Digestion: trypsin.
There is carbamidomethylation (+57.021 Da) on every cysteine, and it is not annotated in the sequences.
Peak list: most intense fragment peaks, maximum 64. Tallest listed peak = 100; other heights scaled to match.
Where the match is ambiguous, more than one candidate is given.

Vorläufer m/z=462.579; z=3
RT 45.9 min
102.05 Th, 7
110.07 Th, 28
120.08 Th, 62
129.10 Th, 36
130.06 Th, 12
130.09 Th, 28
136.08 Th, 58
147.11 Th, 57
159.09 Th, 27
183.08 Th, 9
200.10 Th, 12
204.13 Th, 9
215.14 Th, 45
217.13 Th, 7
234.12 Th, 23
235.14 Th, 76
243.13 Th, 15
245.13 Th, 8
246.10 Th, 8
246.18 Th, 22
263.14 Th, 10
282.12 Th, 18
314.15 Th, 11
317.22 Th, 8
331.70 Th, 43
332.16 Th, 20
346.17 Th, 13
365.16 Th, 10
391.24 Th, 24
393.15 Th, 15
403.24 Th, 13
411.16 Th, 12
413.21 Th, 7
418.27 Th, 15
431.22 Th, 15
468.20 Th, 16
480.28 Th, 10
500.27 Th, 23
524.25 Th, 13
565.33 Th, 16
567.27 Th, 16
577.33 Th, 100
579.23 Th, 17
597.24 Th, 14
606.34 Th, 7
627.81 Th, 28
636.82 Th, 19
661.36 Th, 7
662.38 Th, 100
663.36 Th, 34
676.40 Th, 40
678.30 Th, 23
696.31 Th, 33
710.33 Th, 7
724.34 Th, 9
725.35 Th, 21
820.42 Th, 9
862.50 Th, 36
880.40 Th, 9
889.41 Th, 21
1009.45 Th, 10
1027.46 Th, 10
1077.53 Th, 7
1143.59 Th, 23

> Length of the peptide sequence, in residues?
The peptide has 12 residues.

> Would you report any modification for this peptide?
No, nothing to report.

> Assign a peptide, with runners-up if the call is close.
* IEGSHWVPSFVK (99%)

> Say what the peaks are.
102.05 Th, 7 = immonium E
110.07 Th, 28 = immonium H
120.08 Th, 62 = immonium F
129.10 Th, 36 = y1-H2O+
130.06 Th, 12 = ?
130.09 Th, 28 = y1-NH3+
136.08 Th, 58 = ?
147.11 Th, 57 = y1+
159.09 Th, 27 = immonium W
183.08 Th, 9 = ?
200.10 Th, 12 = ?
204.13 Th, 9 = ?
215.14 Th, 45 = a2+
217.13 Th, 7 = ?
234.12 Th, 23 = ?
235.14 Th, 76 = ?
243.13 Th, 15 = b2+
245.13 Th, 8 = ?
246.10 Th, 8 = ?
246.18 Th, 22 = y2+
263.14 Th, 10 = ?
282.12 Th, 18 = internal GSH
314.15 Th, 11 = internal PSF-H2O
317.22 Th, 8 = ?
331.70 Th, 43 = ?
332.16 Th, 20 = internal PSF
346.17 Th, 13 = ?
365.16 Th, 10 = ?
391.24 Th, 24 = ?
393.15 Th, 15 = ?
403.24 Th, 13 = ?
411.16 Th, 12 = internal EGSH
413.21 Th, 7 = ?
418.27 Th, 15 = ?
431.22 Th, 15 = ?
468.20 Th, 16 = internal GSHW
480.28 Th, 10 = y4+
500.27 Th, 23 = y8++
524.25 Th, 13 = b5+
565.33 Th, 16 = ?
567.27 Th, 16 = ?
577.33 Th, 100 = y5+
579.23 Th, 17 = ?
597.24 Th, 14 = ?
606.34 Th, 7 = ?
627.81 Th, 28 = y11-H2O++
636.82 Th, 19 = y11++
661.36 Th, 7 = ?
662.38 Th, 100 = ?
663.36 Th, 34 = ?
676.40 Th, 40 = y6+
678.30 Th, 23 = ?
696.31 Th, 33 = ?
710.33 Th, 7 = b6+
724.34 Th, 9 = ?
725.35 Th, 21 = ?
820.42 Th, 9 = ?
862.50 Th, 36 = ?
880.40 Th, 9 = ?
889.41 Th, 21 = ?
1009.45 Th, 10 = ?
1027.46 Th, 10 = ?
1077.53 Th, 7 = ?
1143.59 Th, 23 = y10+

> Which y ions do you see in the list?
y1, y2, y4, y5, y6, y8, y10 and y11.

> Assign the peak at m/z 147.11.
That's y1+ at m/z 147.11, in other words the last residue (K), charge 1+.

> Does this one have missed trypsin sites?
Zero.